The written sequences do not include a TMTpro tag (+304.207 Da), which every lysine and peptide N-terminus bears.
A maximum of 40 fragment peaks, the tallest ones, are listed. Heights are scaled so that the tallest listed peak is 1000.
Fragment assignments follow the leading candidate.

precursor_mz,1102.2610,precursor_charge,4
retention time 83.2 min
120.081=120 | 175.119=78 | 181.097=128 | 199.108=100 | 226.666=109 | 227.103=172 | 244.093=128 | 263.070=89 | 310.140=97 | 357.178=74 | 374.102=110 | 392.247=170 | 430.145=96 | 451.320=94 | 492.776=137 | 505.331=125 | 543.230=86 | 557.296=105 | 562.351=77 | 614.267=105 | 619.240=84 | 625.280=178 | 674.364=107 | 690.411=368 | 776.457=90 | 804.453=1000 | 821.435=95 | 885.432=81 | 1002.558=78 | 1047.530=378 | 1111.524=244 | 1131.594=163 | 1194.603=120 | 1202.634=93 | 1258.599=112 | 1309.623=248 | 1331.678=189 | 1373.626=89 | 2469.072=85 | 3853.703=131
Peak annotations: 804.453 = b5 | 1047.530 = y9-CH4SO | 690.411 = b4 | 1309.623 = y11-CH4SO | 1111.524 = y9 | 1331.678 = b10 | 625.280 = y5 | 227.103 = int PE | 392.247 = b1 | 1131.594 = b8 | 244.093 = int QD | 181.097 = int PT-H2O | 505.331 = b2 | 1194.603 = y10-CH4SO | 120.081 = imm. F | 1258.599 = y10 | 674.364 = y6-CH4SO | 199.108 = int PT | 821.435 = y7-CH4SO | 1202.634 = b9 | 776.457 = a5 | 263.070 = int DM(ox) | 1373.626 = y11 | 885.432 = y7 | 1002.558 = b7 | 175.119 = y1 | 562.351 = b3 | 357.178 = int LQD
Sequences that fit: {"SLGQNPTEAELQDM(ox)INEVDADGNGTIDFPEFLTMM(ox)AR": "low", "SLGQNPTEAELQDM(ox)INEVDADGNGTIDFPEFLTM(ox)MAR": "very low"}
Protein: Calmodulin-1 (CALM1, P0DP23)
Protein's organism: Homo sapiens

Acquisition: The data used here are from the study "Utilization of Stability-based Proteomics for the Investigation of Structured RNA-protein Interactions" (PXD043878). The sample under study is from Homo sapiens. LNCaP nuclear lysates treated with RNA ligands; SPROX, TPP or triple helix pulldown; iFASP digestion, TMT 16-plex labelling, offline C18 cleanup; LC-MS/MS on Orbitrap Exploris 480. Sample details: strain: LNCaP; material: nuclear lysate. The proteins underwent trypsin digestion. Fragmentation by HCD; spectra measured on Orbitrap Exploris 480.